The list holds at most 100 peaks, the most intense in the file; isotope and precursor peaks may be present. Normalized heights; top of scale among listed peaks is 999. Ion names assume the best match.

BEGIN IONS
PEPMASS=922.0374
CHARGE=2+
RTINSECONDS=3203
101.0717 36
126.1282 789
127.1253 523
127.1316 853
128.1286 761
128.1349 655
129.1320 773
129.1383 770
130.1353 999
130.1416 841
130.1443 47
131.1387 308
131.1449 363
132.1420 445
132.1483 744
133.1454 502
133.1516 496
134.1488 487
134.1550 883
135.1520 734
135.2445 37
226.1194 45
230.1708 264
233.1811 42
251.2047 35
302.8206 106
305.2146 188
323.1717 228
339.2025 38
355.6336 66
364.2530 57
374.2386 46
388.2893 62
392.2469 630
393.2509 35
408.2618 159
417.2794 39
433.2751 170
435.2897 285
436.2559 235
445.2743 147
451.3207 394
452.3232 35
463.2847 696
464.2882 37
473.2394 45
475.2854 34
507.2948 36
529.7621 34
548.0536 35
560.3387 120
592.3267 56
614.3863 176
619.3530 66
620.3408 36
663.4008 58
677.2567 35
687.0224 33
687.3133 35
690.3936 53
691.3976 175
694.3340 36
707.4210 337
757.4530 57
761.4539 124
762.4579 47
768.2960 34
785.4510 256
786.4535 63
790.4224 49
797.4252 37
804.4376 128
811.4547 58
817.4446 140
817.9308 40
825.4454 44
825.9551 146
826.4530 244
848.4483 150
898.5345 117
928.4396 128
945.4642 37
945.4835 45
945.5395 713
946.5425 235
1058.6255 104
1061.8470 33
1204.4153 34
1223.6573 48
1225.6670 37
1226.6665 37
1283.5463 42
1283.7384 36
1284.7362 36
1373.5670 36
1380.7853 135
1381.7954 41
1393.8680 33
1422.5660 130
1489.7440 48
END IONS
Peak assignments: 101.0717 = imm Q | 126.1282 = reporter ion | 127.1253 = reporter ion | 127.1316 = reporter ion | 128.1286 = reporter ion | 128.1349 = reporter ion | 129.1320 = reporter ion | 129.1383 = reporter ion | 130.1353 = reporter ion | 130.1416 = reporter ion | 130.1443 = reporter ion | 131.1387 = reporter ion | 131.1449 = reporter ion | 132.1420 = reporter ion | 132.1483 = reporter ion | 133.1454 = reporter ion | 133.1516 = reporter ion | 134.1488 = reporter ion | 134.1550 = reporter ion | 135.1520 = reporter ion | 226.1194 = internal PQ | 305.2146 = tag ion | 323.1717 = internal PPQ | 339.2025 = internal PQL | 364.2530 = a1 | 392.2469 = b1 | 393.2509 = b1 isotope | 435.2897 = a2 | 436.2559 = internal PPQL | 445.2743 = b2-H2O | 451.3207 = y1 | 452.3232 = y1 isotope | 463.2847 = b2 | 464.2882 = b2 isotope | 560.3387 = b3 | 614.3863 = y2 | 620.3408 = internal PPQLPS | 757.4530 = a5 | 761.4539 = y3 | 762.4579 = y3 isotope | 785.4510 = b5 | 786.4535 = b5 isotope | 898.5345 = b6 | 945.5395 = y5 | 946.5425 = y5 isotope | 1058.6255 = y6 | 1283.7384 = y8 | 1284.7362 = y8 isotope | 1380.7853 = y9 | 1381.7954 = y9 isotope
Candidate: (tmtpro)-SAPPQLPSFYK(tmtpro) - very high, 99%
Molecular formula: C75[13C]14H137N15[15N]4O22
Cleavages seen: 8 of 10
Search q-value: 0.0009
Protein: ATP-dependent RNA helicase DDX42 (Ddx42, Q810A7)
Location: 51-61
Measured neutral mass: 1842.060 Da
Stretches of unproven order: P4-Q5, P7-S8

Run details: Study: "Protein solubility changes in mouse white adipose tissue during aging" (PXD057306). Organism: Mus musculus. The study examines how protein solubility (the insoluble proteome) changes in mouse white adipose tissue with aging. Soluble and insoluble tissue fractions were labeled with 18-plex TMT, pooled into one mix, and analyzed as a series of basic pH reverse phase fractions. Sample details: run type: fraction series; material: white adipose tissue; fraction: basic pH reverse phase fraction 40. Proteolysis was carried out with trypsin. The mass spectrometer used was Q Exactive HF, with HCD as the fragmentation method.